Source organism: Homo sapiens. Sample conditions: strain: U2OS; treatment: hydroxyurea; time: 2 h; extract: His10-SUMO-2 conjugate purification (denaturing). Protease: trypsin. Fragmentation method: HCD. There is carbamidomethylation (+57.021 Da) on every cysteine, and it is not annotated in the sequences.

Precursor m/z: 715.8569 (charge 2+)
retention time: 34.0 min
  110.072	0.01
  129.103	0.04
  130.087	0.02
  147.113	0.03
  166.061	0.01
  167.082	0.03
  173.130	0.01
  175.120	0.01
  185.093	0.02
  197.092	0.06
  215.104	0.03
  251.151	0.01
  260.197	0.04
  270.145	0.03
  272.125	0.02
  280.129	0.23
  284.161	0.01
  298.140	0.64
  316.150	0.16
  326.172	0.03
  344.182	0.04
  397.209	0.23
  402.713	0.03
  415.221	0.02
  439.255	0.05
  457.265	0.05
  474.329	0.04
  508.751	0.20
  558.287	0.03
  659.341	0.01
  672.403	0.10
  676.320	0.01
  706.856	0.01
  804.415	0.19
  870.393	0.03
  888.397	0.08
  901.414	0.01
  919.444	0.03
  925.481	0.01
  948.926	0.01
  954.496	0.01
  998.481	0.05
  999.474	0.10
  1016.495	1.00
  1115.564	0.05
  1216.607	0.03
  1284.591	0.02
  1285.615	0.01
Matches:
#1 [Acetyl]-ATTVPDGCRNGLK - very high
Calculated mass: 1429.6984 Da
Mass error: +0.6 ppm
Explained intensity: 77%
Backbone bonds with an ion: 7 of 12
Species: Homo sapiens
Stretches of unproven order: A1-T2, G7-G11
Assignments: y1-H2O = 129.103, y1-NH3 = 130.087, y1 = 147.113, b2-H2O = 197.092, b2 = 215.104, y2 = 260.197, b3-H2O = 298.140, b3 = 316.150, b4-H2O = 397.209, y7(2+) = 402.713, b4 = 415.221, y9(2+) = 508.751, y10(2+) = 558.287, precursor-H2O(2+) = 706.856, y7 = 804.415, y8 = 919.444, y9-H2O = 998.481, y9-NH3 = 999.474, y9 = 1016.495, y10 = 1115.564, y11 = 1216.607, b12 = 1284.591